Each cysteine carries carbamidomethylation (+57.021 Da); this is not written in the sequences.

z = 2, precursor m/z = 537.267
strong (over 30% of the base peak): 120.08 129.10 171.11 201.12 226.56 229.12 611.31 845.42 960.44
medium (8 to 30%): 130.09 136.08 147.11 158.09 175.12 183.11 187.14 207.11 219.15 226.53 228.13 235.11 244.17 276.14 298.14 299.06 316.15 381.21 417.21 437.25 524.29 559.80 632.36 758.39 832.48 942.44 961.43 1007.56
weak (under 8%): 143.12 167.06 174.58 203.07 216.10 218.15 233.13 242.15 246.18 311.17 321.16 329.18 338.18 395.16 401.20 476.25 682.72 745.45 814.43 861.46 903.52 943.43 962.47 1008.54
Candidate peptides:
* LDSFSSVYR, probability 0.99
Mods: none | Molecular formula: C48H72N12O16 | Explained intensity: 57% | Bond coverage: 8 of 8 | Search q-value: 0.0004 | Precursor neutral mass: 1072.519 Da | Stretches of unproven order: none
Matched peaks: {"y1": 175.12, "y2": 338.18, "y3": 437.25, "y4": 524.29, "y5": 611.31, "y6": 758.39, "y7": 845.42, "y8": 960.44, "b2": 229.12, "b3": 316.15, "y1-NH3": 158.09, "y2-NH3": 321.16, "y8-H2O": 942.44, "y8-NH3": 943.43, "b3-H2O": 298.14, "a2": 201.12, "int. DS": 203.07, "int. SF-CO": 207.11, "int. SF": 235.11, "Imm-F": 120.08, "Imm-Y": 136.08}

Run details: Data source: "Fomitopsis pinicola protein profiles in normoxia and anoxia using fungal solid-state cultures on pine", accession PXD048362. The biological source of the sample is Fomitopsis pinicola. Digest: trypsin. Mass spectrometer: Orbitrap Exploris 480.